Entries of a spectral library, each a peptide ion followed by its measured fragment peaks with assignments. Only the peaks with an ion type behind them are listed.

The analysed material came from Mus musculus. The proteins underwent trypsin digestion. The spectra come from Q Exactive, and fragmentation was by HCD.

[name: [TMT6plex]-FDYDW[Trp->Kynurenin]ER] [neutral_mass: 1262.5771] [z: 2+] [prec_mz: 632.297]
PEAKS
102.056 = 126 <immonium E>, 112.087 = 123 <immonium R-17>, 120.081 = 102 <immonium F>, 136.076 = 177 <immonium Y>, 157.108 = 51 <y1-18>, 158.093 = 232 <y1-17>,
175.119 = 999 <y1>, 230.170 = 795 <tag ion>, 251.102 = 42 <DY-28 internal>, 279.097 = 41 <DY internal>, 287.135 = 52 <y2-17>, 304.162 = 69 <y2>,
349.244 = 114 <a1>, 377.239 = 147 <b1>, 477.210 = 356 <y3-17>, 492.266 = 605 <b2>, 494.237 = 459 <y3>, 627.331 = 45 <a3>,
655.329 = 144 <b3>, 770.356 = 310 <b4>, 772.323 = 218 <y5>, 960.429 = 68 <b5>
Assignment confidence: fairly confident

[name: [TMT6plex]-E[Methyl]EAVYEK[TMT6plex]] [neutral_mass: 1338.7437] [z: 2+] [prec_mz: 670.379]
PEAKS
136.076 = 55 <immonium Y>, 230.170 = 999 <tag ion>, 345.233 = 134 <a1>, 373.228 = 254 <b1>, 376.275 = 470 <y1>, 474.275 = 102 <a2>,
487.308 = 26 <y2-18>, 502.271 = 416 <b2>, 505.318 = 160 <y2>, 545.312 = 69 <a3>, 573.308 = 476 <b3>, 644.381 = 71 <a4>,
661.372 = 20 <precursor-18(2+)>, 668.380 = 254 <y3>, 672.376 = 336 <b4>, 767.450 = 77 <y4>, 807.443 = 32 <a5>, 835.439 = 102 <b5>,
838.487 = 109 <y5>, 949.517 = 29 <y6-18>, 964.482 = 90 <b6>, 967.530 = 76 <y6>
Assignment confidence: fairly confident